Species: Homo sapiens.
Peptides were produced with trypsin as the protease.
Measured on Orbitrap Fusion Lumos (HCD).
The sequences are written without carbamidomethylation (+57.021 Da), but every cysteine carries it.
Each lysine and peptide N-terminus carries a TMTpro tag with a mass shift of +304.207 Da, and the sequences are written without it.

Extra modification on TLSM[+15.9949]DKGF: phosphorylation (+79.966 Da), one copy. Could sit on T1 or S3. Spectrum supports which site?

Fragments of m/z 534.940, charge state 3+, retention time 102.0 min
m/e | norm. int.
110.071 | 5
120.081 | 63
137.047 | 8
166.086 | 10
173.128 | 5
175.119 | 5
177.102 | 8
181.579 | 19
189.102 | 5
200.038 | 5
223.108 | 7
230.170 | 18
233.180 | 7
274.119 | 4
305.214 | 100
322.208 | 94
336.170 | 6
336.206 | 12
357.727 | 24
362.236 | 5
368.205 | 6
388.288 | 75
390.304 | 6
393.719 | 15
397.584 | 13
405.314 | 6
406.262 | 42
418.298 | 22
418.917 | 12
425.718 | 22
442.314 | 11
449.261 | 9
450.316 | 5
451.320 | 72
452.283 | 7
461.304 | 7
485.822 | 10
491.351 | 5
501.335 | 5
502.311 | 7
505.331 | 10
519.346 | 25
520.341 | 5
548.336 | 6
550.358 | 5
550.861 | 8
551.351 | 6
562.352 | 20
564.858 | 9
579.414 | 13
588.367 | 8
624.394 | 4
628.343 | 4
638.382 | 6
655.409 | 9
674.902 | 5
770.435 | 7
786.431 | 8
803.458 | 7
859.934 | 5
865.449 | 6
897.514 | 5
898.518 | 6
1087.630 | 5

The modification lies on S3, hence TLS[+79.9663]M[+15.9949]DKGF. The fragment evidence, b1 at 406.262 and b2 at 519.346, agrees with S3 but not with T1.

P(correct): 99%
Assignments: 166.09 [y1]; 223.11 [y2]; 655.41 [y3]; 770.44 [y4]; 406.26 [b1]; 519.35 [b2]; 638.38 [y3-NH3]; 501.34 [b2-H2O]; 588.37 [b3-H3PO4]; 491.35 [a2]; 120.08 [imm(F)]; 305.21 [cleaved tag]